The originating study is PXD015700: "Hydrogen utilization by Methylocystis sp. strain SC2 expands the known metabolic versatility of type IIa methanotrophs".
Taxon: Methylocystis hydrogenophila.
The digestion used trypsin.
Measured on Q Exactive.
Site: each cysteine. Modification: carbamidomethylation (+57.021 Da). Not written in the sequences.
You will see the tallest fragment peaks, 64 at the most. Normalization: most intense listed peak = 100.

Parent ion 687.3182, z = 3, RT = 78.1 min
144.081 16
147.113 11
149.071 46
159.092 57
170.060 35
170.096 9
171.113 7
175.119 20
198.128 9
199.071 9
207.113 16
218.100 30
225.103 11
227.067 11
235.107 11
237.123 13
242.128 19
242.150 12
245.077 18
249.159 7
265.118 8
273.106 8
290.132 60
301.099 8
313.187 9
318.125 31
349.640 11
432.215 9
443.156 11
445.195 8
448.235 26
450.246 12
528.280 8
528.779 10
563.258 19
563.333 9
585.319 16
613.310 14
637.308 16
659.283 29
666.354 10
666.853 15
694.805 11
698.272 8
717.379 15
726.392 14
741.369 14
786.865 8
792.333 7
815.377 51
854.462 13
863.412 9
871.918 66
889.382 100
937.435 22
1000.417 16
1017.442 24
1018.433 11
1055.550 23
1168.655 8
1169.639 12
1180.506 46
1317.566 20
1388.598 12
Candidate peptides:
* WMIGALAHYQPNDDAAMR 99%
Modifications: none | Error: -3.7 ppm | Explained intensity: 55% | Bonds covered: 13 of 17 | Source protein: Isoleucine--tRNA ligase (ileS, A0ABX6EJ98) | Position in protein: 765-782 | Observed mass: 2058.933 Da
Marked peaks: 159.092 is Imm-W, 171.113 is internal-IG, 175.119 is y1, 242.150 is internal-IGA, 290.132 is a2, 313.187 is internal-GALA, 318.125 is b2, 445.195 is y8^2, 448.235 is y4, 563.258 is y5, 659.283 is y11^2, 694.805 is y12^2, 786.865 is y14^2, 792.333 is y7, 815.377 is y15^2, 863.412 is y16-NH3^2, 871.918 is y16^2, 889.382 is y8, 937.435 is y17^2, 1000.417 is y9-NH3, 1017.442 is y9, 1180.506 is y10, 1317.566 is y11, 1388.598 is y12